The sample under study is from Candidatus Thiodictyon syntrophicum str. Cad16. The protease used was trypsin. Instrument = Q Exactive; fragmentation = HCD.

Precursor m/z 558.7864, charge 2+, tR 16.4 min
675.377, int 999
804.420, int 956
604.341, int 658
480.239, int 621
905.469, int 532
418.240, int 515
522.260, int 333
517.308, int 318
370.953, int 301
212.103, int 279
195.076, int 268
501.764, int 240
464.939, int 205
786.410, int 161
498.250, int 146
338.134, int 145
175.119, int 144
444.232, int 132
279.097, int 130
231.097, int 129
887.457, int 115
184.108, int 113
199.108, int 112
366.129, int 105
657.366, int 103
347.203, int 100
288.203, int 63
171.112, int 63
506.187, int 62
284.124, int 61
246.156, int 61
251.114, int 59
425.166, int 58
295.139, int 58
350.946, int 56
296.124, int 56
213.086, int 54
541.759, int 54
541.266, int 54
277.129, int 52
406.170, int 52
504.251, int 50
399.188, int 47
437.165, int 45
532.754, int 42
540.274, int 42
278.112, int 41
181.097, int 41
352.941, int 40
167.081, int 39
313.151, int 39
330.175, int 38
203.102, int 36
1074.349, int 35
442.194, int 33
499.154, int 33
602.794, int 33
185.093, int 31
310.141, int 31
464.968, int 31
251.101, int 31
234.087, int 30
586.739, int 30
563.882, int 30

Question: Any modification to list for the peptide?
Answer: None.

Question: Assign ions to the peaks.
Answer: 171.112 -> int. VA, 175.119 -> y(1), 181.097 -> int. PT-H2O, 184.108 -> a(2), 195.076 -> b(2)-NH3, 199.108 -> int. PT, 203.102 -> int. TE-CO, 212.103 -> b(2), 213.086 -> int. TE-H2O, 231.097 -> int. TE, 246.156 -> y(2), 295.139 -> b(3)-H2O, 296.124 -> b(3)-NH3, 313.151 -> b(3), 330.175 -> y(3)-NH3, 347.203 -> y(3), 399.188 -> int. PTEA, 418.240 -> y(4), 425.166 -> b(4)-NH3, 442.194 -> b(4), 444.232 -> y(9)-H2O++, 501.764 -> y(10)++, 517.308 -> y(5), 604.341 -> y(6), 657.366 -> y(7)-H2O, 675.377 -> y(7), 786.410 -> y(8)-H2O, 804.420 -> y(8), 887.457 -> y(9)-H2O, 905.469 -> y(9)

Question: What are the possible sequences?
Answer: NPTEASVATAR, 99%

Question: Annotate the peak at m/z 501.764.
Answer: Identity of m/z 501.764: y(10)++ - the last 10 residues (PTEASVATAR), charge 2+.

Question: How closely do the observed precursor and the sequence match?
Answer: Referenced to the computed m/z of 558.7858, the error is +1.0 ppm.

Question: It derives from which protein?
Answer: Bifunctional purine biosynthesis protein PurH (purH, A0A2K8U2P2), residues 235 to 245.

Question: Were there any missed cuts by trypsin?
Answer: The peptide contains none.